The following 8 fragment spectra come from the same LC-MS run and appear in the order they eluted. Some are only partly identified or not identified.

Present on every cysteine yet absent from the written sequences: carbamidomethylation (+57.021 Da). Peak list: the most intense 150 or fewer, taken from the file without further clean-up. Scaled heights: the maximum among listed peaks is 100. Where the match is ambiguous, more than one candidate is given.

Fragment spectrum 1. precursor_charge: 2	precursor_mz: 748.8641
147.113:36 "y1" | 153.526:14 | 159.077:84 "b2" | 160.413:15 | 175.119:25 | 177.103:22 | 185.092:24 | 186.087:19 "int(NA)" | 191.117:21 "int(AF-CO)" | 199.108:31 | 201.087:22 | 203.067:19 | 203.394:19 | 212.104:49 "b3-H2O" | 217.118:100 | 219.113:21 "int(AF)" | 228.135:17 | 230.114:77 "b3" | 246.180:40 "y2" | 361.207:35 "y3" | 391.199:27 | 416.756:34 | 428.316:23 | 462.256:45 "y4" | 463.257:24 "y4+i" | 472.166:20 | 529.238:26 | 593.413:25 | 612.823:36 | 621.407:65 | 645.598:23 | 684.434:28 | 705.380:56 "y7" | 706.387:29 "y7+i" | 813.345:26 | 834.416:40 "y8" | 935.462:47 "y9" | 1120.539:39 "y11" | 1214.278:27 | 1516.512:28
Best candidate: SAAFNATEGSVTDVK
Match probability: 99%
Protein's organism: Madurella mycetomatis
Precursor neutral mass: 1495.714 Da
Order not fixed by the main ion series: S1-A2, N5-A6, G9-V11

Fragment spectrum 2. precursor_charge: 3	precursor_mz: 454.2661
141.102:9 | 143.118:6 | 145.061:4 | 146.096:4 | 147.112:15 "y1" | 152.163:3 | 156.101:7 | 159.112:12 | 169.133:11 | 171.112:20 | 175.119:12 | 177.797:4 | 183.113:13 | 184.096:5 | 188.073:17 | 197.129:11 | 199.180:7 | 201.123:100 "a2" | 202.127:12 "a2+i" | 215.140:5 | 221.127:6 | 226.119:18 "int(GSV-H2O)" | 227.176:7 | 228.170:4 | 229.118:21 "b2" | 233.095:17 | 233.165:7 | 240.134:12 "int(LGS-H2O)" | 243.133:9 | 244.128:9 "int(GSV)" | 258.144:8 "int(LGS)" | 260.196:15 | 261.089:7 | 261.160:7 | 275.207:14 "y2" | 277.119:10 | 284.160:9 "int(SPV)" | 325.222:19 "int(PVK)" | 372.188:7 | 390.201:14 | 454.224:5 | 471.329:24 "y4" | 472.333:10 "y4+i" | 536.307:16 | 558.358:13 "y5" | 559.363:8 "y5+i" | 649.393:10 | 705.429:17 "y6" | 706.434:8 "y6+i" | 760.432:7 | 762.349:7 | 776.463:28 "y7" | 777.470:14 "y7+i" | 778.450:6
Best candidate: DLLGSVAFSPVKK
Match probability: 99%
Protein's organism: Madurella mycetomatis
Precursor neutral mass: 1359.776 Da
Order not fixed by the main ion series: D1-L2, L3-V6, P10-V11

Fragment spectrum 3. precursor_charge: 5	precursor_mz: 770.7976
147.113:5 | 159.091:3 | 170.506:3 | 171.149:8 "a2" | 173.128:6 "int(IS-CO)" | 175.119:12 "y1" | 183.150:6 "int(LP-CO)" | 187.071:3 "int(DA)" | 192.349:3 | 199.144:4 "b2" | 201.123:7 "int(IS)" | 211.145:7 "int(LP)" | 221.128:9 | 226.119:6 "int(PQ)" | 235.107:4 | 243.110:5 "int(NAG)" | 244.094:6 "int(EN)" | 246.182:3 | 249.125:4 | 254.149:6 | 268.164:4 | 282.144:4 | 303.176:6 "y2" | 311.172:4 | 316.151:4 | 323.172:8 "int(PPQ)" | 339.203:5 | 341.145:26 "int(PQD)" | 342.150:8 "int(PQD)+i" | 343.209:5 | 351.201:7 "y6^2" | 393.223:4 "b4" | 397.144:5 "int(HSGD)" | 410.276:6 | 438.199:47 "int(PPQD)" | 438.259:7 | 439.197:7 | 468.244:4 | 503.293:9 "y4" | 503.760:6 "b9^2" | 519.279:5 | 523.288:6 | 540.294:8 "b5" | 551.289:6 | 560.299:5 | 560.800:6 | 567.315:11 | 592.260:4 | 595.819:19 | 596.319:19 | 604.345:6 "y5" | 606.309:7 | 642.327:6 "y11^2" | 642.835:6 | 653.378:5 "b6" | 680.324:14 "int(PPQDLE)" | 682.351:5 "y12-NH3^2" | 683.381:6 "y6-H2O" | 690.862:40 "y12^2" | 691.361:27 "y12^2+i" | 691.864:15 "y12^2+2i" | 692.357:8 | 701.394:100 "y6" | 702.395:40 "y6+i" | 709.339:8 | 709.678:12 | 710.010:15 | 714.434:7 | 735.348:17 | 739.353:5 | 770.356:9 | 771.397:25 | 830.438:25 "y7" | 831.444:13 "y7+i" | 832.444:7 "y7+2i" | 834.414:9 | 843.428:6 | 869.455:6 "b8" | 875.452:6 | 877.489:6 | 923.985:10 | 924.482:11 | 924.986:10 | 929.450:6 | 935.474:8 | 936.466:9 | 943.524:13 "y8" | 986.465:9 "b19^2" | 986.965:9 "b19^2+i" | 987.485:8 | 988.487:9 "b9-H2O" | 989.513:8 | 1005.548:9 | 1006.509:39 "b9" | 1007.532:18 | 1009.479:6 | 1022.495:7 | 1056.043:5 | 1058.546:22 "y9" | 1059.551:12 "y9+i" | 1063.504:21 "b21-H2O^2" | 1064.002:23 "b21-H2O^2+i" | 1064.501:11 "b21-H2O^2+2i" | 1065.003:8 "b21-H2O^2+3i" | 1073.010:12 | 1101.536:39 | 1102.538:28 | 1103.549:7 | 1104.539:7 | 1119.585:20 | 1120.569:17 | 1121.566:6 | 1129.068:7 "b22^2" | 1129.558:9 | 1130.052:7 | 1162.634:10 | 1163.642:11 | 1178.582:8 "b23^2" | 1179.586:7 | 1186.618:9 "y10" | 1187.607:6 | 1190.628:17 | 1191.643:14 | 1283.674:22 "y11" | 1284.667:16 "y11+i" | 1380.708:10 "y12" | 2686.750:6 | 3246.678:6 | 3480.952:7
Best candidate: VVGHFISEHVENAGVHSGDATLVLPPQDLEPTTVQR picked at isotope +1
Match probability: 90%
Next best: VVGHFISEHVEN[+0.9840]AGVHSGDATLVLPPQDLEPTTVQR, probability 10%
Precursor neutral mass: 3848.952 Da (M+1 peak)
Order not fixed by the main ion series: G3-H4, S7-E8, V10-D19, A20-L22, T33-V34

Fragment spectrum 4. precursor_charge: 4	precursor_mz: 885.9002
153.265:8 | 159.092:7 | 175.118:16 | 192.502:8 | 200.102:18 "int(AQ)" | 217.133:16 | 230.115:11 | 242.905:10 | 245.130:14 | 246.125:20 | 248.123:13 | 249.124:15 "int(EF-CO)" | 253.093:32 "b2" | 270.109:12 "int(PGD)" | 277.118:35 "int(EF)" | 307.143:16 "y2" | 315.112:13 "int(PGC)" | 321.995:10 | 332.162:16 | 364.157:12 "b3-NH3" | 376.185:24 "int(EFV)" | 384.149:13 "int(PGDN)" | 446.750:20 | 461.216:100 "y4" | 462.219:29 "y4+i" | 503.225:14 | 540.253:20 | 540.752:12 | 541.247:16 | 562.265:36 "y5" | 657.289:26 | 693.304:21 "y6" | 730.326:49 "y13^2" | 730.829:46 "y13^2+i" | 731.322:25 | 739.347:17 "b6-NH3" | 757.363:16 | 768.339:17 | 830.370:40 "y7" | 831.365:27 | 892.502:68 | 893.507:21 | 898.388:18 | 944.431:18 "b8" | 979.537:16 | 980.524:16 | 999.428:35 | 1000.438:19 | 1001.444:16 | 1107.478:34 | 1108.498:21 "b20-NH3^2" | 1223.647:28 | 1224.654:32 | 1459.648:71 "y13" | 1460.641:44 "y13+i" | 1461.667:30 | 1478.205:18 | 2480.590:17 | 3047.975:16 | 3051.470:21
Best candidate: DHKEFVMGYVAQQCLNSAPGDNFVHMTPGCK picked at isotope +3
Match probability: 45%
Next best: DHKEFVMGYVAQQCLN[+0.9840]SAPGDNFVHMTPGCK picked at isotope +2, probability 30%; DHKEFVMGYVAQ[+0.9840]QCLNSAPGDNFVHMTPGCK picked at isotope +2, probability 10%; DHKEFVMGYVAQQ[+0.9840]CLNSAPGDNFVHMTPGCK picked at isotope +2, probability 10%
Protein's organism: Madurella mycetomatis
Precursor neutral mass: 3539.572 Da (M+3 peak)

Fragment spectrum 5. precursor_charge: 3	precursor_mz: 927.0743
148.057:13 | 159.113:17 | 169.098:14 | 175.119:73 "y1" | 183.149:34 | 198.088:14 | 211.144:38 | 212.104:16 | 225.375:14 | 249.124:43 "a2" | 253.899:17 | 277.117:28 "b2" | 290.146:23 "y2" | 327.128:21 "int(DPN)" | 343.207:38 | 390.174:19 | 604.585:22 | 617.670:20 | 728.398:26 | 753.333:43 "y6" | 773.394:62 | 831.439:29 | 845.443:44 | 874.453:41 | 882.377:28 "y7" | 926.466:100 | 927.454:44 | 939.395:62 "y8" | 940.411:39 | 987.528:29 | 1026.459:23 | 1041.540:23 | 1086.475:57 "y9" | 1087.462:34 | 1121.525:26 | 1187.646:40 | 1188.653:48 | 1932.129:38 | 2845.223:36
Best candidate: FEPLYKDIDPNDEDFGEFNAMDR picked at isotope +2
Match probability: 90%
Protein's organism: Madurella mycetomatis
Precursor neutral mass: 2778.201 Da (M+2 peak)
Order not fixed by the main ion series: F1-E2, P3-D14, F18-M21

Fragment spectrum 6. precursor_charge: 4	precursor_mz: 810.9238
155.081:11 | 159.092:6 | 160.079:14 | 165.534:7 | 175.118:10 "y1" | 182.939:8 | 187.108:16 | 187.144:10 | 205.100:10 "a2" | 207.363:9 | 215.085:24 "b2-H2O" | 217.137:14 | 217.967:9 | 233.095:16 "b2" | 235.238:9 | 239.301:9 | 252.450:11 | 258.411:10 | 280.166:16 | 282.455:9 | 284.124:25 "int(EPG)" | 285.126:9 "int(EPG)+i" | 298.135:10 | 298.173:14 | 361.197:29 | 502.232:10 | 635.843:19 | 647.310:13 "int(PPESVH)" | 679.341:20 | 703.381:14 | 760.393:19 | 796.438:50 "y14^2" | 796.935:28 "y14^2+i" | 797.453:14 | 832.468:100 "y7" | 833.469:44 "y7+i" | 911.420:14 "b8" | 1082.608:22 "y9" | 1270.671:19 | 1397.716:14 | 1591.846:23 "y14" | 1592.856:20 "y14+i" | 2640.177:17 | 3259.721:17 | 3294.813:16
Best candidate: MTIVEAEHIVEPGEIPPESVHLPGIYVQR picked at isotope +1
Match probability: 60%
Precursor neutral mass: 3239.666 Da (M+1 peak)

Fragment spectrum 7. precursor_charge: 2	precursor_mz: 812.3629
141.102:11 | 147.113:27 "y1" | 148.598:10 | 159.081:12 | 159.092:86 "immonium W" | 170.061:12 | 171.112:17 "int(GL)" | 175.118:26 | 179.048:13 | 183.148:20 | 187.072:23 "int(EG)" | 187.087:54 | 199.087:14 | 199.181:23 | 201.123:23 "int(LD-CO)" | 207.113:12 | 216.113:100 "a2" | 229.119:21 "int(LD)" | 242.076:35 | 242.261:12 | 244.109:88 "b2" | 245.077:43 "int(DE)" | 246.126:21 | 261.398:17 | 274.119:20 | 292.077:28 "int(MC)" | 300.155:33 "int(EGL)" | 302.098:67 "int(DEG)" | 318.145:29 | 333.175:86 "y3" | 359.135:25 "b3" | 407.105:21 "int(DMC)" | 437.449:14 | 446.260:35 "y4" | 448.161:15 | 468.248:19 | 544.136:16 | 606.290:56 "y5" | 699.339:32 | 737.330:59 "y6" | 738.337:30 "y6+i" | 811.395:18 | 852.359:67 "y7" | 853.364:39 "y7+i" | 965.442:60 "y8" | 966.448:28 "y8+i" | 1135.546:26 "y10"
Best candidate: GWDEGLLDMCIGEK picked at isotope +1
Match probability: 99%
Protein's organism: Madurella mycetomatis
Precursor neutral mass: 1622.711 Da (M+1 peak)
Order not fixed by the main ion series: G1-W2, G5-L6, G12-E13

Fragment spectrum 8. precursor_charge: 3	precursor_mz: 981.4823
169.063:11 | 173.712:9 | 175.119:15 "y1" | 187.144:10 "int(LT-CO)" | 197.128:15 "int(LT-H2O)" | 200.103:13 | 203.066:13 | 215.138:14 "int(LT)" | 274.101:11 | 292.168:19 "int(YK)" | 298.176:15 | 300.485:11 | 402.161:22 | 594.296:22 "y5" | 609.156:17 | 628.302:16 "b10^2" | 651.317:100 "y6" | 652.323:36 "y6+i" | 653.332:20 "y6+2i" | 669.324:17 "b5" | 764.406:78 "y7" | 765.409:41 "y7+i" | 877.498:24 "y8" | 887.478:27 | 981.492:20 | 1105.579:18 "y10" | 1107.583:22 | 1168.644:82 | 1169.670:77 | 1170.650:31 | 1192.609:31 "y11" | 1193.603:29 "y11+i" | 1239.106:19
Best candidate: VDYKYNEELTLTFMSNNLIGGFNTR picked at isotope +3
Match probability: 90%
Protein's organism: Madurella mycetomatis
Precursor neutral mass: 2941.425 Da (M+3 peak)
Order not fixed by the main ion series: V1-Y5, N6-T10, L11-M14, G21-T24

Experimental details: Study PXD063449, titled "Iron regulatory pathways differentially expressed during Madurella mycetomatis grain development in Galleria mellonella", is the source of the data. The sample under study is from Madurella mycetomatis. Conditions of this sample: strain: MM55; material: mycelia; treatment: iron limitation; time: 7 days; medium: iron-deplete yeast nitrogen base with glucose and glutamine, pH 6.5; extract: SDS lysate, FASP tryptic digest. The proteins had been digested by trypsin. Recorded with HCD fragmentation (instrument: Q Exactive).